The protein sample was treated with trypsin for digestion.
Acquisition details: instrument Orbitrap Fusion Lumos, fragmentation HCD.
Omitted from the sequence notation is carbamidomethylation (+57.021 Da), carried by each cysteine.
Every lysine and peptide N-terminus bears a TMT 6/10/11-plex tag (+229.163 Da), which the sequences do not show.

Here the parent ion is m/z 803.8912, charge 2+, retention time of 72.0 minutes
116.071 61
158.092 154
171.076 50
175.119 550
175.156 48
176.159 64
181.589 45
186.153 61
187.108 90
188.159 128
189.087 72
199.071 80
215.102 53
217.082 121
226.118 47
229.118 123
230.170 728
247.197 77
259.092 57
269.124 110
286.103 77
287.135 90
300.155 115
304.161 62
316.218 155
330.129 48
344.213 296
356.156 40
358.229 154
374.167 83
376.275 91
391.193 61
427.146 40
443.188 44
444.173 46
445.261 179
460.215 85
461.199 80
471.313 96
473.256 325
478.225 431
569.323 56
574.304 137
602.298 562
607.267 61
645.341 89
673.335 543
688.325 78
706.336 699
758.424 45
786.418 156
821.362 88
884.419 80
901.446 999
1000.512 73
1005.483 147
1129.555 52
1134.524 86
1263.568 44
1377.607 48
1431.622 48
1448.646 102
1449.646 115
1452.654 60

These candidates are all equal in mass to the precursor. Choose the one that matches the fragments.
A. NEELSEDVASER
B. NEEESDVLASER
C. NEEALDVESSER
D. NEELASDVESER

Answer: C (NEEALDVESSER). Matched b and y ions by option: 9 for A, 9 for B, 18 for C and 11 for D.

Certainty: 0.99
Annotated peaks: 158.092 y(1)-17, 175.119 y(1), 187.108 int. DV-28, 189.087 int. ES-28, 199.071 int. ES-18, 215.102 int. DV, 217.082 int. ES, 229.118 int. LD, 230.170 whole tag, 259.092 int. EE, 287.135 y(2)-17, 300.155 int. ALD, 304.161 y(2), 316.218 a(1), 330.129 int. EEA, 344.213 b(1), 374.167 y(3)-17, 391.193 y(3), 445.261 a(2), 460.215 y(4)-18, 461.199 y(4)-17, 473.256 b(2), 478.225 y(4), 574.304 a(3), 602.298 b(3), 607.267 y(5), 645.341 a(4), 673.335 b(4), 688.325 y(6)-18, 706.336 y(6), 758.424 a(5), 786.418 b(5), 821.362 y(7), 884.419 b(6)-17, 901.446 b(6), 1000.512 b(7), 1005.483 y(9), 1129.555 b(8), 1134.524 y(10), 1263.568 y(11)